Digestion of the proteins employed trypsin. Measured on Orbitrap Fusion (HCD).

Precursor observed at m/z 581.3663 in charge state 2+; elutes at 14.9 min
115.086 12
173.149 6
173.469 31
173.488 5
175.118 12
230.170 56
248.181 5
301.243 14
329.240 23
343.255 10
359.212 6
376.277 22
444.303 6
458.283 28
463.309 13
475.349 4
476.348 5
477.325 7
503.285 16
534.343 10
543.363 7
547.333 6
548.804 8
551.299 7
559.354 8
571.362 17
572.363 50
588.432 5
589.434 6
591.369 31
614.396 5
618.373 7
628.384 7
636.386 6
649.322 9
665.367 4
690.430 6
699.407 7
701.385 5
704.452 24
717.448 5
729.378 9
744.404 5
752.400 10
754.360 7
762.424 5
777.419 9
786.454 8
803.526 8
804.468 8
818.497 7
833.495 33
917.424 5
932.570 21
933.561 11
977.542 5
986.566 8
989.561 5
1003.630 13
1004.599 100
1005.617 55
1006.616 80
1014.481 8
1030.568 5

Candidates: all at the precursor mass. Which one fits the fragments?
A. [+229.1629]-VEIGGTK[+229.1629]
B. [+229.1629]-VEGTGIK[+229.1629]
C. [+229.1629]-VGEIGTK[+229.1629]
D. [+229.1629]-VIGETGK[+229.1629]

A.

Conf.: 98%
Annotation:
* 230.170 = tag ion
* 572.363 = precursor-H2O++
* 833.495 = y6
* 591.369 = y4
* 458.283 = b2
* 704.452 = y5
* 329.240 = b1
* 376.277 = y1
* 571.362 = b3
* 301.243 = a1
* 534.343 = y3
* 786.454 = b6
* 628.384 = b4
* 477.325 = y2